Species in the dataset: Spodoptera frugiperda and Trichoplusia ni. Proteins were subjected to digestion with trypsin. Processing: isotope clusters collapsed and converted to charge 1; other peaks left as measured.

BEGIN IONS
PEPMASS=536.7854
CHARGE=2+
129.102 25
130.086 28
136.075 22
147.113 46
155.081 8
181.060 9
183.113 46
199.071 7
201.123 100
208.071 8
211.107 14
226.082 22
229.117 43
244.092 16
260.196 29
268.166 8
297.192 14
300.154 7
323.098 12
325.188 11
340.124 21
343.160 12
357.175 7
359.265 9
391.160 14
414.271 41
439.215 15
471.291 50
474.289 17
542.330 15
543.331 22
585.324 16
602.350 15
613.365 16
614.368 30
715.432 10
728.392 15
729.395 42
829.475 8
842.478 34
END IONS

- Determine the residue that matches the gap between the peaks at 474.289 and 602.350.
  Difference 128.061, in line with glutamine (Q) (residue mass 128.059).

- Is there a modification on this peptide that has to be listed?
  No, none.

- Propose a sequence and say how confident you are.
  ENNLQDVIK (confidence 0.99)

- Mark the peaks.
  147.113  y1
260.196  y2
359.265  y3
474.289  y4
602.350  y5
715.432  y6
829.475  y7
244.092  b2
129.102  y1-H2O
130.086  y1-NH3
585.324  y5-NH3
226.082  b2-H2O
340.124  b3-H2O
343.160  int QDV
357.175  int LQD